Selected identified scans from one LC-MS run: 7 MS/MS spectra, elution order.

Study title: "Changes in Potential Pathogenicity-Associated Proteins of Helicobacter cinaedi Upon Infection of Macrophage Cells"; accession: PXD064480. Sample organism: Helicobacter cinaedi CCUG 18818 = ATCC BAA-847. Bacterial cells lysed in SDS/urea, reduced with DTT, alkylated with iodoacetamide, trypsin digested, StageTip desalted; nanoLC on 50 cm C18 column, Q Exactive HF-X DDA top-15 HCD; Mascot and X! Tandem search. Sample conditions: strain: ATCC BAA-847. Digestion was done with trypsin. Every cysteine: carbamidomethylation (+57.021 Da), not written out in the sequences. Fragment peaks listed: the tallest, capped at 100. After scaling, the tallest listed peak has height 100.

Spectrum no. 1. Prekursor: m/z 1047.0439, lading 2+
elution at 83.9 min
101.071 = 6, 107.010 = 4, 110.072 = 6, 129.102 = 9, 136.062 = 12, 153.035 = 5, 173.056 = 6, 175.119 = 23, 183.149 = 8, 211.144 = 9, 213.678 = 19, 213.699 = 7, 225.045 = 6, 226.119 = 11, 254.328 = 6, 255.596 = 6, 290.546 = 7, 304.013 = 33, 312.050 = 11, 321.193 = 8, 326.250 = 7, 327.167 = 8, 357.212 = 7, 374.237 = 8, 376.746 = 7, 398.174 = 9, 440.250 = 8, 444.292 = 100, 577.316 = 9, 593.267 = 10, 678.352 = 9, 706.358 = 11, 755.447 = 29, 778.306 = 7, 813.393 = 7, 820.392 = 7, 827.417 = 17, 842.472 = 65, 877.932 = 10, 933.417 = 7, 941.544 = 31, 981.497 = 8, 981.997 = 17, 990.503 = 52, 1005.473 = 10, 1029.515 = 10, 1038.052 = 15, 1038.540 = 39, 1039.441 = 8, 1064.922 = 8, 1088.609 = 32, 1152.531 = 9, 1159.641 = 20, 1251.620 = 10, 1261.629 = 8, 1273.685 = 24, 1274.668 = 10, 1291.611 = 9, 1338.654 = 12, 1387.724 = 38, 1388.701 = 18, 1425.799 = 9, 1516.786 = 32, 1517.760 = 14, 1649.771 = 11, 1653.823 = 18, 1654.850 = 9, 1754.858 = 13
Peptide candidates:
1. IPQTHENNAFVSPVDGIVR 99%
Chemical formula: C92H145N27O29 | Calculated monoisotopic mass: 2092.0702 Da | Intensity explained: 74% | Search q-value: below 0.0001 | Precursor neutral mass: 2092.073 Da
What each peak is: imm. Q (101.071); imm. H (110.072); internal DG (173.056); y1 (175.119); a2 (183.149); b2 (211.144); internal PQ (226.119); b3-H2O (321.193); internal PQT (327.167); b4 (440.250); y4 (444.292); b5 (577.316); internal PQTHE (593.267); a6 (678.352); b6 (706.358); y7 (755.447); b7 (820.392); y15^2 (827.417); y8 (842.472); y16^2 (877.932); y9 (941.544); y18-H2O^2 (981.497); y18-NH3^2 (981.997); y18^2 (990.503); b9 (1005.473); p-H2O^2 (1038.052); p-NH3^2 (1038.540); y10 (1088.609); b10 (1152.531); y11 (1159.641); b11 (1251.620); y12 (1273.685); b12 (1338.654); y13 (1387.724); y14 (1516.786); b14-NH3 (1517.760); b15 (1649.771); y15 (1653.823); y16 (1754.858)

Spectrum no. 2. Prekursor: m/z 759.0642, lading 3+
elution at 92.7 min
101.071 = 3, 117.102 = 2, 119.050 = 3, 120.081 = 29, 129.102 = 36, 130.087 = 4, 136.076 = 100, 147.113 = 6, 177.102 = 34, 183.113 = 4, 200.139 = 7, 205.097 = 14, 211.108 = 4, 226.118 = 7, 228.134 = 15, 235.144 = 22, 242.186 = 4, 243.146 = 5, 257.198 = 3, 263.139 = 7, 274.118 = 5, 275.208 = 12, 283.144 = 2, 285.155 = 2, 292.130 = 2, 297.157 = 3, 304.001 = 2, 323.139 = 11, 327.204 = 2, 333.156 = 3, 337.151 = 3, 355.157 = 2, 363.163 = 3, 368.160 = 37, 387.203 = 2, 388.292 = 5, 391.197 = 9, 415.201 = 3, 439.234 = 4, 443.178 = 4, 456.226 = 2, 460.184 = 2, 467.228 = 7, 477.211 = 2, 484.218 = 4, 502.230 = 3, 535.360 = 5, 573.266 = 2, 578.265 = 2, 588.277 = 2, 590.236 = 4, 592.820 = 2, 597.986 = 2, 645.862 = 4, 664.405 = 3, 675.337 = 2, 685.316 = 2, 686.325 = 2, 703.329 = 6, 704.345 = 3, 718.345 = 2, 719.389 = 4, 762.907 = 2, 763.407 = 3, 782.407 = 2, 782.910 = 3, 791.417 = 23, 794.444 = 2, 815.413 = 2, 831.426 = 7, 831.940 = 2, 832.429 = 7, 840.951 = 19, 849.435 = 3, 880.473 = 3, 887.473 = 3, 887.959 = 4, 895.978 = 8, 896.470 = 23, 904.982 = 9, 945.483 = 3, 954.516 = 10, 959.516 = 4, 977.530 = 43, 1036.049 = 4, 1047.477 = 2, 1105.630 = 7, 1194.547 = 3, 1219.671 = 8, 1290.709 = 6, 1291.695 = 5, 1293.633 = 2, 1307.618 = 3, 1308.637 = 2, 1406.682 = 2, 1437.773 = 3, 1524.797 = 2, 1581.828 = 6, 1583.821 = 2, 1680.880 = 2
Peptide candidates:
1. GFYVQVGSFANKPSEEFLKK 99%
Chemical formula: C107H159N25O30 | Calculated monoisotopic mass: 2274.1685 Da | Intensity explained: 81% | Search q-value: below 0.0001 | Precursor neutral mass: 2274.171 Da
What each peak is: imm. Q (101.071); imm. F (120.081); y1-H2O (129.102); y1-NH3 (130.087); imm. Y (136.076); y1 (147.113); a2 (177.102); internal VQ-CO (200.139); b2 (205.097); internal VQ (228.134); internal YV-CO (235.144); internal LK (242.186); internal NK (243.146); y2-H2O (257.198); internal YV (263.139); internal GSF-H2O (274.118); y2 (275.208); internal QVG (285.155); internal GSF (292.130); internal VQV (327.204); internal FAN (333.156); b3 (368.160); y3 (388.292); internal YVQ (391.197); a4 (439.234); internal PSEE (443.178); b4 (467.228); y4 (535.360); b5-NH3 (578.265); y11^2 (645.862); y5 (664.405); internal PSEEFL (703.329); y12^2 (719.389); y13^2 (762.907); y13^2 iso1 (763.407); y14-H2O^2 (782.407); y14-NH3^2 (782.910); y14^2 (791.417); y15-H2O^2 (831.940); y15^2 (840.951); y7 (880.473); y16-H2O^2 (895.978); y16-NH3^2 (896.470); y16^2 (904.982); y17^2 (954.516); y8-H2O (959.516); y8 (977.530); y18^2 (1036.049); y9 (1105.630); y10 (1219.671); y11 (1290.709); y12 (1437.773); y13 (1524.797); y14 (1581.828)

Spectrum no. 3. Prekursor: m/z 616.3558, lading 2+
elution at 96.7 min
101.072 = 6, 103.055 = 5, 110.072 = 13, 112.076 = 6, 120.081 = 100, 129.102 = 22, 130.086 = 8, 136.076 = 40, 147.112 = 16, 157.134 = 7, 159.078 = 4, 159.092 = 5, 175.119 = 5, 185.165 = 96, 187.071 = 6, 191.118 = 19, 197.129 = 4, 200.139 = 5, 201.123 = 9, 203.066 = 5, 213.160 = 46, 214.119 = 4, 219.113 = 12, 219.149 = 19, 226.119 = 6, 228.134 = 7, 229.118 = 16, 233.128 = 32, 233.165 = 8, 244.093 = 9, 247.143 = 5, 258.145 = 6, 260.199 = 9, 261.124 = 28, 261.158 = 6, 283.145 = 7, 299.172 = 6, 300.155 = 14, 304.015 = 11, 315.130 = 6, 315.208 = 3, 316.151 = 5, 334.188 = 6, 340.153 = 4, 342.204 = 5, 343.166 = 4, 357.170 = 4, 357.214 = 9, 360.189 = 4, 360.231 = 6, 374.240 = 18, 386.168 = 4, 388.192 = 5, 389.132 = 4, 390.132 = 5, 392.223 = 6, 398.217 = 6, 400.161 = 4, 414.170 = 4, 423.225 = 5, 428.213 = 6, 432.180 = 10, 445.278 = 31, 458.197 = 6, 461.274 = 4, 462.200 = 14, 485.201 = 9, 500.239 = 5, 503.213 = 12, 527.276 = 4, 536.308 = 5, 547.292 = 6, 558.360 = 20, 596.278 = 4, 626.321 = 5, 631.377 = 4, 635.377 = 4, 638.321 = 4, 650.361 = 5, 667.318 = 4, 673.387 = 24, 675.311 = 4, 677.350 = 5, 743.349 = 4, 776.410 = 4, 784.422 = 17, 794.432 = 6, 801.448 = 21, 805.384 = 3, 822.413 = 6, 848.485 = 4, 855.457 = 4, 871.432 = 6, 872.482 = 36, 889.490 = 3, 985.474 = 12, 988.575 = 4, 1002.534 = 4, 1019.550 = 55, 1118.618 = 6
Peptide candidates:
1. IVFAQDIANLK 99%
Chemical formula: C57H94N14O16 | Calculated monoisotopic mass: 1230.6972 Da | Intensity explained: 62% | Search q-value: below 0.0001 | Precursor neutral mass: 1230.697 Da
What each peak is: imm. Q (101.072); imm. F (120.081); y1-H2O (129.102); y1-NH3 (130.086); y1 (147.112); a2 (185.165); internal FA-CO (191.118); internal NL-CO (200.139); internal DI-CO (201.123); b2 (213.160); internal FA (219.113); internal VF-CO (219.149); internal NL (228.134); internal DI (229.118); internal QD (244.093); internal VF (247.143); y2 (260.199); internal IAN (299.172); internal DIA (300.155); internal AQD (315.130); y3-NH3 (357.214); b3 (360.231); y3 (374.240); y7-H2O^2 (392.223); internal AQDI (428.213); y4 (445.278); internal FAQD (462.200); y5 (558.360); y6 (673.387); y7-NH3 (784.422); y7 (801.448); y8-NH3 (855.457); y8 (872.482); y9-NH3 (1002.534); y9 (1019.550); y10 (1118.618)

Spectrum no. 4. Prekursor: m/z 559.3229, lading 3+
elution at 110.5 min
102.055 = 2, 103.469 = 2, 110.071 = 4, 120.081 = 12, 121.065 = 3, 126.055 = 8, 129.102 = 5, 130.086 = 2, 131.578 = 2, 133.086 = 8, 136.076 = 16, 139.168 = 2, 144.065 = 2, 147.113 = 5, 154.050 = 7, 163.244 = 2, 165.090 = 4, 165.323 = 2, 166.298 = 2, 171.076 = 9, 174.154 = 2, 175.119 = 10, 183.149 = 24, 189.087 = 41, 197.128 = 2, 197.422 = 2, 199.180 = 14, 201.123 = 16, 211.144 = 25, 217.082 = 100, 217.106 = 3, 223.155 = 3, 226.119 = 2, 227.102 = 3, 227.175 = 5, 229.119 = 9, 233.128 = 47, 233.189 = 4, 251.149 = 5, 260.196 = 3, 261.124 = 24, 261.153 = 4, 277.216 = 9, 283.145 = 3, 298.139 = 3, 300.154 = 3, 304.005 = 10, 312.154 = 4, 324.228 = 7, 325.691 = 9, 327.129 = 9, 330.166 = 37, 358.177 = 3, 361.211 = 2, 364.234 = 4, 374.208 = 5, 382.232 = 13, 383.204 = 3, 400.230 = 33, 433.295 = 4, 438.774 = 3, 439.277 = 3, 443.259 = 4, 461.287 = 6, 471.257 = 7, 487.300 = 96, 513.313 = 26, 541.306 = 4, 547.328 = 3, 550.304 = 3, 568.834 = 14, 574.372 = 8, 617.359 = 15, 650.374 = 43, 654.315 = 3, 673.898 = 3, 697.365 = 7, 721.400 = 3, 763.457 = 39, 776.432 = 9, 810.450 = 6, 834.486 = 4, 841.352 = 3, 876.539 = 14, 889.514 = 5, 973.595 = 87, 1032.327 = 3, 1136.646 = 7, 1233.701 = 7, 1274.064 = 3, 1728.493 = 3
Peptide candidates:
1. SEILPYPILHLPQR 99%
Chemical formula: C79H126N20O20 | Calculated monoisotopic mass: 1674.9457 Da | Intensity explained: 78% | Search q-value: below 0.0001 | Precursor neutral mass: 1674.947 Da
What each peak is: imm. E (102.055); imm. H (110.071); imm. Y (136.076); y1 (175.119); internal LP-CO (183.149); a2 (189.087); internal IL-CO (199.180); internal LP (211.144); b2 (217.082); internal LH-CO (223.155); internal PQ (226.119); internal IL (227.175); internal PY-CO (233.128); internal LH (251.149); internal PY (261.124); b3-H2O (312.154); internal ILP (324.228); y5^2 (325.691); b3 (330.166); internal PYP (358.177); internal ILH (364.234); internal LPY (374.208); y6^2 (382.232); y3-NH3 (383.204); y3 (400.230); y7^2 (438.774); y7^2 iso1 (439.277); internal PILH (461.287); internal LPYP (471.257); y8^2 (487.300); y4 (513.313); y9^2 (568.834); internal PILHL (574.372); y10^2 (617.359); y5 (650.374); y11^2 (673.898); internal PYPILH (721.400); y6 (763.457); y7 (876.539); y8 (973.595); y9 (1136.646); y10 (1233.701)

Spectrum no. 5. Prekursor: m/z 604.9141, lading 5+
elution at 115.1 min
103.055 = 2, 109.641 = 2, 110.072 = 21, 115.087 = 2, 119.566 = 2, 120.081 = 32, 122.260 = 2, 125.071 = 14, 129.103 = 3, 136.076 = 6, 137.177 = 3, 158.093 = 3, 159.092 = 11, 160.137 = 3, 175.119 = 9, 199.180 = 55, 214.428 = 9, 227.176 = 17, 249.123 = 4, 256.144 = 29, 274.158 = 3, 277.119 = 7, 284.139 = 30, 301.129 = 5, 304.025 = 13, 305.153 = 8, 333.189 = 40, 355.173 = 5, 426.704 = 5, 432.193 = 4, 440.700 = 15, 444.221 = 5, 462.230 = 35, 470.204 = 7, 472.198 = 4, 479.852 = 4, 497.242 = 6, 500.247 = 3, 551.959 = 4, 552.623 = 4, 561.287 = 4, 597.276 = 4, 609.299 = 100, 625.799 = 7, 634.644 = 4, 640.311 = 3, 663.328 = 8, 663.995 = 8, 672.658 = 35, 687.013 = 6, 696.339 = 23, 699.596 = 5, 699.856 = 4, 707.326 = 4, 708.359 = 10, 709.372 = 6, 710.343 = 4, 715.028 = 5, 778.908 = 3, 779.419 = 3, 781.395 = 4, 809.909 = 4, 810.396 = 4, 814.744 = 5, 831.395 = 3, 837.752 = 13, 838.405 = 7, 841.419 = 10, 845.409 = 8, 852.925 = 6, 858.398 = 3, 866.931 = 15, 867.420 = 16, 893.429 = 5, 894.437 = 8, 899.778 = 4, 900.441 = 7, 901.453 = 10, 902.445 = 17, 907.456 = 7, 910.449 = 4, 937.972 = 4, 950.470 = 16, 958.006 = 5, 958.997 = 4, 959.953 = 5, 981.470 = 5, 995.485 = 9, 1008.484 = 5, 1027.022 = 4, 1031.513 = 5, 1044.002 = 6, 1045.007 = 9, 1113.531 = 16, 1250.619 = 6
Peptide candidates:
1. LIPWADATTHILSHTLHYGNAVFEGTR 99%
Chemical formula: C138H206N38O39 | Calculated monoisotopic mass: 3019.5304 Da | Intensity explained: 53% | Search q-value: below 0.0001 | Precursor neutral mass: 3019.534 Da
What each peak is: imm. H (110.072); imm. F (120.081); imm. Y (136.076); y1-NH3 (158.093); imm. W (159.092); y1 (175.119); a2 (199.180); b2 (227.176); internal FE-CO (249.123); internal PW-CO (256.144); internal FE (277.119); internal PW (284.139); internal HY (301.129); y5^2 (305.153); y3 (333.189); internal PWA (355.173); y4-H2O (444.221); y4 (462.230); internal PWAD (470.204); y5 (609.299); y11^2 (625.799); b14^2 (778.908); y23^3 (837.752); y24^3 (899.778); y16^2 (901.453); y9 (950.470); y10 (1113.531)

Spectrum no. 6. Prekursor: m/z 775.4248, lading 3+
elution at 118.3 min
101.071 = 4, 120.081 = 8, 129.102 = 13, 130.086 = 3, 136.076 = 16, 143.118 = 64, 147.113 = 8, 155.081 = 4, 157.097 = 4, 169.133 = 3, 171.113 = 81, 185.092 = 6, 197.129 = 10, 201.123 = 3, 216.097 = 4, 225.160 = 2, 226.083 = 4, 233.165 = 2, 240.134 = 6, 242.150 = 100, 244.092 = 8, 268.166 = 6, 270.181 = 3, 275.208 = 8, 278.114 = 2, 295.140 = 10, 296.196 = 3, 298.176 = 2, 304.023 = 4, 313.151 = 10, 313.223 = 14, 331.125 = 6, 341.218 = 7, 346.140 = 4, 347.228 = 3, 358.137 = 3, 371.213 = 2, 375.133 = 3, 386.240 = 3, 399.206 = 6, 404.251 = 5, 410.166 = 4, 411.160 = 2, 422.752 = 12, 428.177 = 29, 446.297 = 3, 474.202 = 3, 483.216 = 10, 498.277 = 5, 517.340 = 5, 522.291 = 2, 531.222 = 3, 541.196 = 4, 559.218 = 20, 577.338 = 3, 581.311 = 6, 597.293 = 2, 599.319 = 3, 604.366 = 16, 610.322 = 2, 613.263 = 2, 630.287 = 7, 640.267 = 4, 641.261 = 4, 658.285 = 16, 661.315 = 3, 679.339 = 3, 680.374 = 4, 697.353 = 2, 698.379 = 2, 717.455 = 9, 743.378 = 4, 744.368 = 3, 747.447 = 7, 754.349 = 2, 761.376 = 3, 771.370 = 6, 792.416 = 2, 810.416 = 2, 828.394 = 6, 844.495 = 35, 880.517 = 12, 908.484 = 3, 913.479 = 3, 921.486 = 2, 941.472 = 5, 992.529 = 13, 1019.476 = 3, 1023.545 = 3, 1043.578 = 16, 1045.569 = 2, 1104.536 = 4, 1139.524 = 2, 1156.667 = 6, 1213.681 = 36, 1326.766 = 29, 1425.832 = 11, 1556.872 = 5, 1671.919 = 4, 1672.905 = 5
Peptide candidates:
1. AVAVPSQDMVLGLYYLSLEKK 99%
Chemical formula: C107H174N24O31S | Calculated monoisotopic mass: 2323.2498 Da | Intensity explained: 72% | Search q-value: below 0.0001 | Precursor neutral mass: 2323.253 Da
What each peak is: imm. Q (101.071); y1-H2O (129.102); y1-NH3 (130.086); imm. Y (136.076); a2 (143.118); y1 (147.113); internal PS-CO (157.097); internal VP-CO (169.133); b2 (171.113); internal PS (185.092); internal VP (197.129); internal LS (201.123); internal SQ (216.097); b3 (242.150); internal QD (244.092); internal AVP (268.166); internal VAV (270.181); y2 (275.208); internal PSQ-H2O (295.140); internal PSQ (313.151); a4 (313.223); internal SQD (331.125); b4 (341.218); internal QDM (375.133); y3-H2O (386.240); y3 (404.251); internal PSQD (428.177); internal QDMV (474.202); y4 (517.340); y8^2 (522.291); internal PSQDM (559.218); y5 (604.366); internal PSQDMV (658.285); y6 (717.455); y7 (880.517); y17^2 (992.529); y8 (1043.578); y9 (1156.667); y10 (1213.681); y11 (1326.766); y12 (1425.832); y13 (1556.872); y14 (1671.919)

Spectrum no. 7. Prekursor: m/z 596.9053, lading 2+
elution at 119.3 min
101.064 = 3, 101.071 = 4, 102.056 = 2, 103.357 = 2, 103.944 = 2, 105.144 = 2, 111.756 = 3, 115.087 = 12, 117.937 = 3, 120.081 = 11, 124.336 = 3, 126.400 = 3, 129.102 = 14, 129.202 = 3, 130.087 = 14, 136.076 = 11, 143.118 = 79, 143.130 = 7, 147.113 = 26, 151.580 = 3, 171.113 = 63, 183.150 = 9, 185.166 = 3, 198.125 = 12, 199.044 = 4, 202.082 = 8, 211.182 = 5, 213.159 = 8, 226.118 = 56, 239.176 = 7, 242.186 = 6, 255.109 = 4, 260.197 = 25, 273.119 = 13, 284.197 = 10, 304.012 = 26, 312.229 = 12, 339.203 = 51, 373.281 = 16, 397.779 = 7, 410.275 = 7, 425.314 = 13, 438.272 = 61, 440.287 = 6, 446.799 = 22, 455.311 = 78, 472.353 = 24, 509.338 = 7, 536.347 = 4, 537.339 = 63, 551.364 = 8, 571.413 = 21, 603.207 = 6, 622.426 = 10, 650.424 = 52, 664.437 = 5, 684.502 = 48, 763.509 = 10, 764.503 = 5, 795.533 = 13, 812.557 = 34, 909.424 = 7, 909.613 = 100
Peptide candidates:
1. GILPQLVVILK 99%
Chemical formula: C58H105N13O13 | Calculated monoisotopic mass: 1191.7955 Da | Intensity explained: 81% | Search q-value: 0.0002 | Precursor neutral mass: 1191.796 Da
What each peak is: imm. Q (101.071); y1-H2O (129.102); y1-NH3 (130.087); a2 (143.118); y1 (147.113); b2 (171.113); internal LV-CO (185.166); internal PQ-CO (198.125); internal LV (213.159); internal PQ (226.118); y2-H2O (242.186); y2 (260.197); b3 (284.197); internal LVV (312.229); internal LPQ (339.203); y3 (373.281); internal LVVI (425.314); internal PQLV (438.272); internal QLVV (440.287); y8-NH3^2 (446.799); y8^2 (455.311); y4 (472.353); internal PQLVV (537.339); y5 (571.413); internal PQLVVI (650.424); y6 (684.502); y7-NH3 (795.533); y7 (812.557); y8 (909.613)